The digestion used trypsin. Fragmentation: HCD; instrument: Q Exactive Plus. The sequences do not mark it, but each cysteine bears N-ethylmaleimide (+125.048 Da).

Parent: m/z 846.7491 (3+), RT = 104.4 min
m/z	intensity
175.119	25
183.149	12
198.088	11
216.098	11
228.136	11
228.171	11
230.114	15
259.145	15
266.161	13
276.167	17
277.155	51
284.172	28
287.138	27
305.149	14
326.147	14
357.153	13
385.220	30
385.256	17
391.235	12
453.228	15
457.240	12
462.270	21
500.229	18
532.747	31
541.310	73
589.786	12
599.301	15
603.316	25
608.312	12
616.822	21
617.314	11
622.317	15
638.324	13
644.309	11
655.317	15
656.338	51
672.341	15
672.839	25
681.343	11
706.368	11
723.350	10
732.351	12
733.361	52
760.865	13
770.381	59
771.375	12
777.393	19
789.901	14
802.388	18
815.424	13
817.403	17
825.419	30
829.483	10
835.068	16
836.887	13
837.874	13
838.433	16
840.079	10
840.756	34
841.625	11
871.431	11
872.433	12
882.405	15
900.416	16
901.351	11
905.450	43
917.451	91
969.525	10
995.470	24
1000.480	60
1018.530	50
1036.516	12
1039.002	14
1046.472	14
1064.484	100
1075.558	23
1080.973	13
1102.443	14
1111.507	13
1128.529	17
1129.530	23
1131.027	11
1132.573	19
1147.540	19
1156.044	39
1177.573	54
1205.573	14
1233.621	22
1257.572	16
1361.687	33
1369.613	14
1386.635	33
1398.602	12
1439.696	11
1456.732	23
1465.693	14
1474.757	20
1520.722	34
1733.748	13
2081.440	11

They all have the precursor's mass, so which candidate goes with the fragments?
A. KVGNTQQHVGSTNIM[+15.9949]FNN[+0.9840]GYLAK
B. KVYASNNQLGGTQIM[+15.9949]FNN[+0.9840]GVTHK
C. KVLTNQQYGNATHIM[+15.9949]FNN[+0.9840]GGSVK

Option B, KVYASNNQLGGTQIM[+15.9949]FNN[+0.9840]GVTHK. For the b and y ions, the match counts are 4 for A, 31 for B and 3 for C.

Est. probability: 99%
Assigned peaks:
mz,ion
198.088,int. GGT-H2O
216.098,int. GGT
228.136,int. LGG
228.171,b(2)
230.114,int. TQ
266.161,y(2)-H2O
284.172,y(2)
357.153,int. NNQ
385.220,y(3)
391.235,b(3)
453.228,b(8)++
462.270,b(4)
532.747,y(9)++
541.310,y(5)
608.312,b(12)-H2O++
617.314,b(12)++
638.324,y(6)-H2O
644.309,y(11)-H2O++
656.338,y(6)
672.341,b(13)-H2O++
672.839,b(13)-NH3++
681.343,b(13)++
723.350,y(13)-H2O++
732.351,y(13)++
760.865,y(14)++
770.381,y(7)
777.393,b(7)
802.388,b(15)-H2O++
817.403,y(15)++
825.419,prec-CH4SO+++
840.756,prec-H2O+++
872.433,y(16)-H2O++
900.416,y(8)-NH3
905.450,b(8)
917.451,y(8)
995.470,y(18)++
1000.480,y(9)-CH4SO
1018.530,b(9)
1039.002,y(19)++
1046.472,y(9)-H2O
1064.484,y(9)
1075.558,b(10)
1132.573,b(11)
1147.540,y(21)-NH3++
1156.044,y(21)++
1177.573,y(10)
1205.573,y(22)++
1233.621,b(12)
1361.687,b(13)
1474.757,b(14)
1520.722,y(14)